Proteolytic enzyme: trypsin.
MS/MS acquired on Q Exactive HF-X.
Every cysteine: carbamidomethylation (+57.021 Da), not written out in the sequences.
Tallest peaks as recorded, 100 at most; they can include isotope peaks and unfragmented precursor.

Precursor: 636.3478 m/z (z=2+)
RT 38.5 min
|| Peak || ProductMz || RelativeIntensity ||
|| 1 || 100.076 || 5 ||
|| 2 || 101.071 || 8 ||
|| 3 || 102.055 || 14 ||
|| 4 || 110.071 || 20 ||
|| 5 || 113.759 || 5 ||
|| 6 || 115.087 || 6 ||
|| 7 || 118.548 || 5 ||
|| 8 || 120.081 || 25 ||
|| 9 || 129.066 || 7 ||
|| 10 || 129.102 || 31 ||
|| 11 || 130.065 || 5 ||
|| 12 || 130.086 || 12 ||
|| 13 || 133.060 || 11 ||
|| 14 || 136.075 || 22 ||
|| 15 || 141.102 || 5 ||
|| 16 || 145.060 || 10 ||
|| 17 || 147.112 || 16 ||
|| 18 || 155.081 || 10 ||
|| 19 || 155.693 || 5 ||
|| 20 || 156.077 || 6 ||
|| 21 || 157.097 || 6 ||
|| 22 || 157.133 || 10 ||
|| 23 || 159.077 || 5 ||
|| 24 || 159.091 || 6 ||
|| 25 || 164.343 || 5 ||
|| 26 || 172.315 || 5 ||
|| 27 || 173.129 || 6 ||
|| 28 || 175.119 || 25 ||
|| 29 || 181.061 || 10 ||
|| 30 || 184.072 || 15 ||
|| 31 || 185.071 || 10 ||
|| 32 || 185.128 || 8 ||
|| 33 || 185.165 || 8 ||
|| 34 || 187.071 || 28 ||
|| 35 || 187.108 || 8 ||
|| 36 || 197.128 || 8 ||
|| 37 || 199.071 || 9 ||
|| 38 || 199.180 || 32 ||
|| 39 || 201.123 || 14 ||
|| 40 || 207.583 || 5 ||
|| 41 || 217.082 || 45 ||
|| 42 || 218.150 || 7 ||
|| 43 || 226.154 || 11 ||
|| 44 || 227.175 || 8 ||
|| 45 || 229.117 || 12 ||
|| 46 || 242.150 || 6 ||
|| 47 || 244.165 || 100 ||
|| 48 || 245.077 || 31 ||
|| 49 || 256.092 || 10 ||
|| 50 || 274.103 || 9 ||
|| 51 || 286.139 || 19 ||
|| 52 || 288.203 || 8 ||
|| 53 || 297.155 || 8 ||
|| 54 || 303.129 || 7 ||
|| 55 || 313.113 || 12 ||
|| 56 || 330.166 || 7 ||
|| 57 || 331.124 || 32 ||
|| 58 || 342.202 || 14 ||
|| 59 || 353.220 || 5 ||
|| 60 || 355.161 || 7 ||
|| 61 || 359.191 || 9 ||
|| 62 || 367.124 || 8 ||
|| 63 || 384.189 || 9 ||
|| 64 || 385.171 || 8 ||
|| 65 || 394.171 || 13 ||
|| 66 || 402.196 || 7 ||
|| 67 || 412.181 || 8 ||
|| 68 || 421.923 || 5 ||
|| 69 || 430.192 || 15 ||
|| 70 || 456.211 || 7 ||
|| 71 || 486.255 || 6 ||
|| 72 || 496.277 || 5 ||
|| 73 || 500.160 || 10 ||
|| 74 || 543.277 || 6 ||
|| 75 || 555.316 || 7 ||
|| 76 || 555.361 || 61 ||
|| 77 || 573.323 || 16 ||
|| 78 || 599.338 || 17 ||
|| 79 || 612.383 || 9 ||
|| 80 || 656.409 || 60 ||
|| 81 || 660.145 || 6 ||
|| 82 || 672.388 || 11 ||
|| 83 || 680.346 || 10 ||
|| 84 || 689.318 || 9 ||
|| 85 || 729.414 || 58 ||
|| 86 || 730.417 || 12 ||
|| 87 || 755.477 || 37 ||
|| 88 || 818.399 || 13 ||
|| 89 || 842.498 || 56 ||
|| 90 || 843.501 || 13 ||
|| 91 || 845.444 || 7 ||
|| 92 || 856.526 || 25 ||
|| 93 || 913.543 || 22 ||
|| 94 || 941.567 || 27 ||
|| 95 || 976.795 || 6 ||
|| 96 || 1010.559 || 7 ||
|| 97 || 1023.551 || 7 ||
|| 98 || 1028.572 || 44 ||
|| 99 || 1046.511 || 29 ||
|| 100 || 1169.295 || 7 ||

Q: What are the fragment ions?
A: 147.112 = y1, 244.165 = y2, 359.191 = y3, 573.323 = y5, 672.388 = y6, 729.414 = y7, 842.498 = y8, 941.567 = y9, 145.060 = b2, 331.124 = b4, 430.192 = b5, 543.277 = b6, 129.102 = y1-H2O, 130.086 = y1-NH3, 226.154 = y2-H2O, 555.316 = y5-H2O, 184.072 = b3-H2O, 313.113 = b4-H2O, 412.181 = b5-H2O, 303.129 = a4, 402.196 = a5, 256.092 = SGE-H2O internal, 274.103 = SGE internal, 286.139 = GEV internal, 330.166 = TID internal, 342.202 = EVI internal, 102.055 = immonium E, 730.417 = y7 M+1, 843.501 = y8 M+1

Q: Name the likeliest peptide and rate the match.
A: {"GSGEVIGVTIDPK": "near certain"}